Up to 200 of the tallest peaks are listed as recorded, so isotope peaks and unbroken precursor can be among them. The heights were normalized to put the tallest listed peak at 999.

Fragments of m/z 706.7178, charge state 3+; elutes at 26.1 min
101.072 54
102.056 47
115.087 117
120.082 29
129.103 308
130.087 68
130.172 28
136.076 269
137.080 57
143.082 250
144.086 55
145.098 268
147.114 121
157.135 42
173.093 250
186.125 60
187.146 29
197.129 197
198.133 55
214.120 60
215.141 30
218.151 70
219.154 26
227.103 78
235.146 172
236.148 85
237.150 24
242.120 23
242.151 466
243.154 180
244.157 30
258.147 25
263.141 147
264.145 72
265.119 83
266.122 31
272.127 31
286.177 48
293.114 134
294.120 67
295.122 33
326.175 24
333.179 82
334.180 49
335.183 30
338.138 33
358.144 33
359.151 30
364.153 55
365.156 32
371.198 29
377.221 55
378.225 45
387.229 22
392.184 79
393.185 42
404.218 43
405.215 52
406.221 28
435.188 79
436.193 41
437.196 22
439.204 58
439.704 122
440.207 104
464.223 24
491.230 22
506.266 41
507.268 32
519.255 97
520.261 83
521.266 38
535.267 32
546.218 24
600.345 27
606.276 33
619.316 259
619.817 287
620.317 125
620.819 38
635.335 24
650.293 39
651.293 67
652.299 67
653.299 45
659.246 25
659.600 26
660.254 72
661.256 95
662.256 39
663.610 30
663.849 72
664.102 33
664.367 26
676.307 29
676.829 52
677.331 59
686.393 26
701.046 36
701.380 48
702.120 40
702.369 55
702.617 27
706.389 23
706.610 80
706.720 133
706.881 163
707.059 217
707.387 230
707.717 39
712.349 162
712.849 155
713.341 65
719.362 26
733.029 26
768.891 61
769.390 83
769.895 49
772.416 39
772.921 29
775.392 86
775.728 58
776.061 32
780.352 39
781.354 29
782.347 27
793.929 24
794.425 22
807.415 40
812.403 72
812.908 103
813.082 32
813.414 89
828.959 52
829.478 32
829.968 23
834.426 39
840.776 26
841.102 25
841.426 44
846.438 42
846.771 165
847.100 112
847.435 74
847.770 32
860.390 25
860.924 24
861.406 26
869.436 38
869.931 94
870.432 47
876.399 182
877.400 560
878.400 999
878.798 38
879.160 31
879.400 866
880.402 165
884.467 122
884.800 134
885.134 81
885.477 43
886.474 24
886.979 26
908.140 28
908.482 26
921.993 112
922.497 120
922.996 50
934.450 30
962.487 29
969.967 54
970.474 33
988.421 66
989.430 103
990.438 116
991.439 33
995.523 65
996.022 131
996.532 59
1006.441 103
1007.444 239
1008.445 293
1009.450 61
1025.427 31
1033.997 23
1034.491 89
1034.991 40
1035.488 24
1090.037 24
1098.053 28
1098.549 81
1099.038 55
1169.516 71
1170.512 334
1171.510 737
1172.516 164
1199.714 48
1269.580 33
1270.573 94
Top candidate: KFADISELKEQLAQDARR
Certainty: strong, 90%
Next best: -
Mods: none
Monoisotopic mass: 2117.1229 Da
Intensity explained: 8%
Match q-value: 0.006
Precursor neutral mass: 2117.132 Da
Order not shown by the fragments: A3-D4, S6-R18
Peak identities:
- 101.07: immonium Q
- 102.06: immonium E
- 120.08: immonium F
- 701.05: parent-NH3+++
- 701.38: parent-NH3+++ isotope
- 706.72: parent+++
- 707.06: parent+++ isotope
- 707.39: parent+++ 2nd isotope
- 707.72: parent+++ 3rd isotope
- 772.42: y13++
- 772.92: y13++ isotope
- 828.96: y14++
- 921.99: y16++
- 922.50: y16++ isotope
- 923.00: y16++ 2nd isotope
- 995.52: y17++
- 996.02: y17++ isotope
- 996.53: y17++ 2nd isotope
Looks chimeric with: AAVYEPEMWDAK [z=2] - b2 143.08, y1 147.11, y2 218.15, b3 242.15, y3 333.18, b4 405.22, y4 519.26, y7 876.40

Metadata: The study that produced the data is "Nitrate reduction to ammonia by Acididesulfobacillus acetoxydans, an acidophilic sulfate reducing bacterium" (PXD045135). Sample origin: Acididesulfobacillus acetoxydans. Recorded for this sample: strain: DSM 29876; material: cells; medium: anoxic basal medium with glycerol and yeast extract; time: mid-exponential phase; treatment: sulfate as electron acceptor (20 mM sulfate). Proteins were cut into peptides with trypsin. Recorded with HCD fragmentation (instrument: Orbitrap Exploris 480).